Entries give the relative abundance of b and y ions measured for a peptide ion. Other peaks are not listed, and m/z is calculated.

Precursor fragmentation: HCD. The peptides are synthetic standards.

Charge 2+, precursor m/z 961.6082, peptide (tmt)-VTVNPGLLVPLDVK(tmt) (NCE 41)
329.239 62 b1
376.276 69 y1
430.286 85 b2
475.344 84 y2
529.355 43 b3
590.371 20 y3
643.398 72 b4
703.455 5 y4
740.450 5 b5
797.472 29 b6
800.508 100 y5
899.576 12 y6
910.556 27 b7
1012.660 6 y7
1023.640 20 b8
1122.708 8 b9
1279.819 4 y10

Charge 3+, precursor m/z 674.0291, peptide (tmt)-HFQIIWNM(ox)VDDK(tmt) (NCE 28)
321.682 43 b3++
367.229 6 b1
376.276 30 y1
378.224 75 b4++
426.720 9 y5++
434.766 20 b5++
483.742 8 y6++
491.303 31 y2
514.298 7 b2
527.805 21 b6++
576.781 10 y7++
584.827 37 b7++
606.330 100 y3
633.323 2 y8++
642.356 34 b3
658.345 50 b8++
705.398 53 y4
707.879 2 b9++
755.440 48 b4
852.433 15 y5
868.524 70 b5
966.476 15 y6
1054.604 11 b6
1152.556 10 y7
1168.646 4 b7

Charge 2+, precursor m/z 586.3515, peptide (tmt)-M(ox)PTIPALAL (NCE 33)
132.102 12 y1
203.139 27 y2
316.223 2 y3
377.206 12 b1
484.313 11 y5
575.306 9 b3
688.390 96 b4
856.480 100 b6
969.564 15 b7
1040.601 3 b8

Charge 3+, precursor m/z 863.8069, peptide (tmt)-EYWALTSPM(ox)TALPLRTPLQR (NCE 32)
175.119 100 y1
359.213 100 b1
522.276 67 b2
582.864 67 y10++
708.355 67 b3
779.393 67 b4
849.472 100 y15++
892.477 67 b5
1080.556 33 b7

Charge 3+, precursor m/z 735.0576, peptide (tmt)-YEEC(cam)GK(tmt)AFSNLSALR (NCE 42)
175.119 100 y1
288.203 8 y2
393.234 30 b1
446.272 10 y4
522.276 25 b2
559.356 7 y5
613.318 20 b6++
648.837 20 b7++
651.319 15 b3
673.399 5 y6
696.912 3 y11++
722.371 9 b8++
760.431 11 y7
765.887 9 b9++
776.927 4 y12++
811.349 5 b4
822.908 22 b10++
841.448 3 y13++
868.371 5 b5
879.450 4 b11++
905.970 4 y14++
907.500 8 y8
922.966 3 b12++
978.537 10 y9
1015.027 2 b14++

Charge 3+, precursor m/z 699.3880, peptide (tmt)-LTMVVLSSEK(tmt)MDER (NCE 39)
175.119 37 y1
304.162 100 y2
343.254 25 b1
444.302 10 b2
454.247 4 y5++
575.342 21 b3
605.800 2 y8++
662.342 4 y9++
674.411 26 b4
711.877 3 y10++
761.411 2 y11++
773.479 15 b5
773.968 4 b10++
826.931 2 y12++
839.488 2 b11++
877.455 7 y13++
886.563 5 b6
897.001 28 b12++
961.523 5 b13++
1210.594 4 y8
1323.678 3 y9
1422.746 1 y10

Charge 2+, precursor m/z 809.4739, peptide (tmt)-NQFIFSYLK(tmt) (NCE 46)
344.213 91 b1
376.276 47 y1
472.272 100 b2
489.360 18 y2
619.340 65 b3
652.423 6 y3
732.424 22 b4
739.455 9 y4
879.493 8 b5
886.524 6 y5
966.525 4 b6
999.608 2 y6

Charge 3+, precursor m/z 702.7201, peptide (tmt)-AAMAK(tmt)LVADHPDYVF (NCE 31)
166.086 3 y1
265.155 3 y2
301.207 2 b1
466.294 5 b5++
522.836 5 b6++
572.370 10 b7++
607.888 6 b8++
640.298 16 y5
665.402 100 b9++
733.931 94 b10++
777.357 3 y6
839.971 6 b12++
921.503 3 b13++

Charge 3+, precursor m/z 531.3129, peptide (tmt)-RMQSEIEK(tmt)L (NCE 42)
132.102 9 y1
193.639 22 b1++
259.160 4 b2++
323.189 9 b3++
366.705 12 b4++
386.271 21 b1
431.226 100 b5++
474.284 14 y6++
487.768 19 b6++
489.360 80 y2
517.312 30 b2
552.289 37 b7++
618.402 91 y3
645.370 6 b3
731.486 39 y4
860.529 10 y5
861.445 42 b5
947.561 12 y6
974.529 9 b6
1103.572 24 b7
1206.660 4 y8

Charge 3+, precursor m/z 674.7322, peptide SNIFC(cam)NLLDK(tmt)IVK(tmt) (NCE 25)
202.082 43 b2
315.166 31 b3
376.276 22 y1
473.347 18 y4++
475.344 54 y2
530.860 30 y5++
587.402 47 y6++
588.428 20 y3
643.944 11 y7++
700.966 37 y8++
717.884 16 b10++
774.426 6 b11++
780.981 66 y9++
849.392 7 b7
854.515 100 y10++
911.057 20 y11++

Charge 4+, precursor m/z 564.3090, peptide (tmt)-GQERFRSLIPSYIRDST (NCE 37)
120.066 15 y1
335.193 23 b6+++
350.701 8 b4++
364.203 38 b7+++
401.898 62 b8+++
439.593 46 b9+++
469.733 46 y8++
471.944 15 b10+++
478.226 15 y4
500.954 23 b11+++
544.293 23 b3
545.801 8 b7++
555.309 31 b12+++
570.981 15 y14+++
591.310 38 y5
593.003 15 b13+++
602.343 46 b8++
658.885 23 b9++
750.928 8 b11++
754.373 38 y6
832.460 8 b12++
841.405 69 y7
938.458 100 y8

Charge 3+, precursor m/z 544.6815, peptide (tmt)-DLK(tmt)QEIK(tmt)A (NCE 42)
345.197 100 b1
408.273 23 b3++
447.313 47 y2
458.281 24 b2
472.302 22 b4++
536.824 53 b5++
560.397 37 y3
587.882 9 y6++
593.366 18 b6++
644.424 29 y7++
689.440 27 y4
817.498 19 y5
1072.640 12 b5

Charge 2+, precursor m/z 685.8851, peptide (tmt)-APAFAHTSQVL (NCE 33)
132.102 7 y1
231.170 5 y2
301.207 21 b1
359.229 2 y3
412.734 46 b6++
463.258 62 b7++
469.297 6 b3
506.774 30 b8++
547.309 2 y5
570.804 100 b9++
616.366 18 b4
620.338 74 b10++
684.367 7 y6
687.403 59 b5
824.462 21 b6
925.509 4 b7
1012.541 4 b8
1070.563 4 y10